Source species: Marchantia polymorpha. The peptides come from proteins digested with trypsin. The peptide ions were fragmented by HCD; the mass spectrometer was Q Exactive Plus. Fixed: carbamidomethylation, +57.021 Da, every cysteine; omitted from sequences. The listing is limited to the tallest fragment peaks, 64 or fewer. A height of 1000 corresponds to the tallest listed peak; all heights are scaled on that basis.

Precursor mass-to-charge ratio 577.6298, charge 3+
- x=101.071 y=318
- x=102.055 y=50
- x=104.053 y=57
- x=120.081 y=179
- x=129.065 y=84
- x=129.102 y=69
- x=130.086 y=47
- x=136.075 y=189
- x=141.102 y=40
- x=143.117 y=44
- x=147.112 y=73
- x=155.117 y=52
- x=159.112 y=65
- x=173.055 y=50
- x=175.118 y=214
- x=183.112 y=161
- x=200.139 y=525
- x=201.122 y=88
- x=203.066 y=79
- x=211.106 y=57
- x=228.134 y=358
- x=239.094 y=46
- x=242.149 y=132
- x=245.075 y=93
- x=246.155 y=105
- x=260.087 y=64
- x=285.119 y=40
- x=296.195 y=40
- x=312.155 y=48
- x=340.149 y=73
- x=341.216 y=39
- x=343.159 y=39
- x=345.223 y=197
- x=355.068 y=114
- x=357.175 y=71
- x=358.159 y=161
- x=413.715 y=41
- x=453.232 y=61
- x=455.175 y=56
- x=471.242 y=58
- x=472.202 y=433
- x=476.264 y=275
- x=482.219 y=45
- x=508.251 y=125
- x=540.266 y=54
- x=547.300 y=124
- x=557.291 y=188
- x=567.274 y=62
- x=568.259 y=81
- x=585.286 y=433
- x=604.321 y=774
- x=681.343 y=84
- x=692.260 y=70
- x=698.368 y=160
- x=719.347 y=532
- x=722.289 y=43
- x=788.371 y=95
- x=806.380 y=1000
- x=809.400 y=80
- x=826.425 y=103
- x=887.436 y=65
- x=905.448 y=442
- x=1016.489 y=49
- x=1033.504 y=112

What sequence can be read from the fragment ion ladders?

The precursor appears at m/z 577.6298 with charge 3+; its neutral mass is 1729.868 Da.

y series | from C-terminus | start H2O + H+ (19.018):
y1 175.118: +156.100 = R
y2 246.155: +71.037 = A
y3 345.223: +99.068 = V
y4 476.264: +131.041 = M
y5 547.300: +71.036 = A
y6 604.321: +57.021 = G
y7 719.347: +115.026 = D
y8 806.380: +87.033 = S
y9 905.448: +99.068 = V
y10 1033.504: +128.056 = Q
Delta mass, final y ion to intact peptide (MH+): 697.37 = a stretch of undetermined residues

b ladder, starting at 1.007 for a proton, read from the N-terminus:
b2 228.134: +227.127 = possibly A + R, or L/I + N, or Q + V
b3 357.175: +129.041 = E
b4 472.202: +115.027 = D
b5 585.286: +113.084 = L/I
b6 698.368: +113.082 = L/I
b7 826.425: +128.057 = Q

The steps fix {227.127}EDLLQVSDGAMVAR, where a mass stands for residues that they leave open. Mass does not tell L from I, so L stands for either.

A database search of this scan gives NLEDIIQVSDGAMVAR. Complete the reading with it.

NL weighs 227.127, for the gap of 227.127.
Peptide mass: 1729.867 Da (calculated).

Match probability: 0.99
Labelled peaks:
101.071 → Q immonium
102.055 → E immonium
104.053 → M immonium
129.065 → int. GA
173.055 → int. DG
175.118 → y1
200.139 → a2
203.066 → int. SD
211.106 → b2-NH3
228.134 → b2
242.149 → int. IQ
245.075 → int. ED
246.155 → y2
260.087 → int. SDG
340.149 → b3-NH3
341.216 → int. IQV
345.223 → y3
357.175 → b3
358.159 → int. LED
453.232 → y9++
455.175 → b4-NH3
471.242 → int. LEDI
472.202 → b4
476.264 → y4
508.251 → y10-H2O++
547.300 → y5
557.291 → a5
567.274 → b5-H2O
568.259 → b5-NH3
585.286 → b5
604.321 → y6
681.343 → b6-NH3
698.368 → b6
719.347 → y7
788.371 → y8-H2O
806.380 → y8
809.400 → b7-NH3
826.425 → b7
887.436 → y9-H2O
905.448 → y9
1033.504 → y10